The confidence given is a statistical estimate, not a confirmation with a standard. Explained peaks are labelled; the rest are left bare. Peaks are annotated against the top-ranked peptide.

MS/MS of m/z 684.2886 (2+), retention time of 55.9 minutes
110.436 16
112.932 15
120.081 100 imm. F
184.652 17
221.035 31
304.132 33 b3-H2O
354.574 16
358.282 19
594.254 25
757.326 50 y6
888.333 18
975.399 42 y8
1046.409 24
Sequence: SSFASMYSAC(+57.02)TR [tentative]
Precursor neutral mass: 1366.563 Da

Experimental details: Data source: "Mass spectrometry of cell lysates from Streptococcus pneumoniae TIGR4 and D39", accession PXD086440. The study covers Streptococcus pneumoniae TIGR4 and Streptococcus pneumoniae D39. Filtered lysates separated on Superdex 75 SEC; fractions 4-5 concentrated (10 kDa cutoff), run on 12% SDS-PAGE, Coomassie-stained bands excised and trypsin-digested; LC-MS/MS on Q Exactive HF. Sample conditions: strain: D39; genotype: wild type; material: cell lysate; extract: size-exclusion fractions 4-5, >10 kDa, SDS-PAGE band. Digested with trypsin. Instrument of acquisition: Q Exactive HF.